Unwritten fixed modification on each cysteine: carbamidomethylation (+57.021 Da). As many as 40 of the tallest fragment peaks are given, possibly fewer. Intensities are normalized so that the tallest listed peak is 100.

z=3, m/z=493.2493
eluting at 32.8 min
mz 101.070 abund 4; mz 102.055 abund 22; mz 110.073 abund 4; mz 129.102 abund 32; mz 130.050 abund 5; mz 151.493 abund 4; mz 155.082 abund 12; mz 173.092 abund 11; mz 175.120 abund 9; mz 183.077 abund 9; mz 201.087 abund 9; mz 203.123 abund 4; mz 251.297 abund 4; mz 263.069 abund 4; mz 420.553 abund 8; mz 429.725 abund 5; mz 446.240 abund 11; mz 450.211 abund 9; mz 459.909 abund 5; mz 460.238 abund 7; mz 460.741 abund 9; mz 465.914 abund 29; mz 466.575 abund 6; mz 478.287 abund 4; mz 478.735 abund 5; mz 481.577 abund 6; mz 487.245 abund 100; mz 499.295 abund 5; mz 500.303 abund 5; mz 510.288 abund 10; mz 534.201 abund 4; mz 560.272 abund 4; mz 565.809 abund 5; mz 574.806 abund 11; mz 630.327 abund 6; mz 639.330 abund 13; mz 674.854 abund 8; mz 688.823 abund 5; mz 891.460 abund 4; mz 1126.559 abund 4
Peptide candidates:
1) EAEEKAKELM[+15.9949]QR, probability 99%
Mods: oxidation on M10; Formula: C60H104N18O23S; Calculated monoisotopic mass: 1476.7242 Da; Precursor mass error: +1.2 ppm; Intensity explained: 59%; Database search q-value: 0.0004; Source protein: ABC transporter ATP-binding protein (DWX27_05225, A0A3E4IQ09); Measured neutral mass: 1476.726 Da; Residues the ladder does not order: A6-L9, M10-Q11
Ions assigned: 487.25 parent-H2O³⁺; 102.06 a1; 639.33 y10²⁺; 173.09 a2; 574.81 y9²⁺; 446.24 y7²⁺; 510.29 y8²⁺; 183.08 b2-H2O; 450.21 y3; 175.12 y1; 201.09 b2; 674.85 y11²⁺; 630.33 y10-H2O²⁺; 499.30 y4-CH4SO; 565.81 y9-H2O²⁺; 478.29 y8-CH4SO²⁺; 891.46 y7; 101.07 Imm-Q

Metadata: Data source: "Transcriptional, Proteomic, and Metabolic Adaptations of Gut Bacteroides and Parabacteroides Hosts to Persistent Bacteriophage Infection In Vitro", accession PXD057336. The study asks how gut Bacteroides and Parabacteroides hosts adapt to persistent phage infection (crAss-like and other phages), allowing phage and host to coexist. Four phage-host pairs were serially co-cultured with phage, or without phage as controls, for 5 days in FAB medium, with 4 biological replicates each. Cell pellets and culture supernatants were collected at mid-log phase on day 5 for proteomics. Digest: trypsin. MS instrument: Orbitrap Exploris 480 | fragmentation: HCD.